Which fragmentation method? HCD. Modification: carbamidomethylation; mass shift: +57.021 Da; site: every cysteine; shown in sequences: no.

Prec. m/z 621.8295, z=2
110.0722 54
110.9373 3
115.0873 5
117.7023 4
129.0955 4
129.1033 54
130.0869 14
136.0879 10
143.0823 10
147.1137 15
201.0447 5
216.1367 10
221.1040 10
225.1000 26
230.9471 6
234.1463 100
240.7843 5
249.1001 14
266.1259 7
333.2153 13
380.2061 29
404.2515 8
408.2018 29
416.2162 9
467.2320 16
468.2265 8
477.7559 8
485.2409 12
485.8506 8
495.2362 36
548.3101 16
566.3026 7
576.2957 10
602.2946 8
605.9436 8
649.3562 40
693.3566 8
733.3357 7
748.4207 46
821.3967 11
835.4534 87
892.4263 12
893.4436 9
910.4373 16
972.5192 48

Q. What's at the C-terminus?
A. Lysine, K.

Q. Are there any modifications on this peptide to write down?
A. No modification to report.

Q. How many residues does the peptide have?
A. Peptide length = 13 residues.

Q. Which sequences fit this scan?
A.
- AAQHSVTGSAVSK	0.99

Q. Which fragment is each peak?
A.
147.11 y1
234.15 y2
333.22 y3
404.25 y4
548.31 y6
649.36 y7
748.42 y8
835.45 y9
972.52 y10
143.08 b2
408.20 b4
495.24 b5
910.44 b10
129.10 y1-H2O
130.09 y1-NH3
216.14 y2-H2O
477.76 y10-H2O++
576.30 b6-H2O
821.40 b9-H2O
892.43 b10-H2O
115.09 a2
380.21 a4
225.10 internal HS
266.13 internal QH
110.07 imm(H)